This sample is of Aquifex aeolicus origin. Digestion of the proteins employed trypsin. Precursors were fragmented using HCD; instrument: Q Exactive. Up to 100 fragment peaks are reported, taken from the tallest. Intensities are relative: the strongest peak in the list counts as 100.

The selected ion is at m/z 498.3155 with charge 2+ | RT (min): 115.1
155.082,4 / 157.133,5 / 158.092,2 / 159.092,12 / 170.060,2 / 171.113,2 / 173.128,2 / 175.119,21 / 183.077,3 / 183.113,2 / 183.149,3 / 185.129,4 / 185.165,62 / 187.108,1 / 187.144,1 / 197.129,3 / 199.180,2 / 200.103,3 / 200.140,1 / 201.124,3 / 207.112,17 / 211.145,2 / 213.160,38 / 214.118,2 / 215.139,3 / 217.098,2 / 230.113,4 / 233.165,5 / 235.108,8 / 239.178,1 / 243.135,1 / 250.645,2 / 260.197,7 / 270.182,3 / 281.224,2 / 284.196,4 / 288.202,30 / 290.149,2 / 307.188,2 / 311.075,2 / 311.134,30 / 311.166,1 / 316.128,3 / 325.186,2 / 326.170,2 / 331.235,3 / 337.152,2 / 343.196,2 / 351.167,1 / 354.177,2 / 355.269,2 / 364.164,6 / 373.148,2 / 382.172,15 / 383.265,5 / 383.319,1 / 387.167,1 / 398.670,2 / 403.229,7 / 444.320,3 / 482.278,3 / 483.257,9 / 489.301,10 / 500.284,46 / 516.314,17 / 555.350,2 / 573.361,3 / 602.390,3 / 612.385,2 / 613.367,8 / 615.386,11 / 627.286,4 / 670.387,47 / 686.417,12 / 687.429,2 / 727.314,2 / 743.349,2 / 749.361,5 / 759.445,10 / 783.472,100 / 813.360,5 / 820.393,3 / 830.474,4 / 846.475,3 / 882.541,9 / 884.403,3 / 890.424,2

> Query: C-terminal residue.
R (arginine).

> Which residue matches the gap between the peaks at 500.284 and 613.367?
The gap comes to 113.083. The residue that fits is leucine or isoleucine (L/I), residue mass 113.084.

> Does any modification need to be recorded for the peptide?
No, nothing to report.

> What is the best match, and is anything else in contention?
IVLGLPLDR (prob. 0.99)

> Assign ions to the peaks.
ion	m/z
y1-NH3	158.092
int. LG	171.113
y1	175.119
int. LP-CO	183.149
a2	185.165
int. LP	211.145
b2	213.160
y4^2+	250.645
int. VLG	270.182
int. LGL	284.196
y2	290.149
y5^2+	307.188
int. PLD	326.170
a4	355.269
b4	383.265
y3	403.229
y4-NH3	483.257
y4	500.284
y5	613.367
y6	670.387
y7	783.472
y8	882.541

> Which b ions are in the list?
b2 and b4.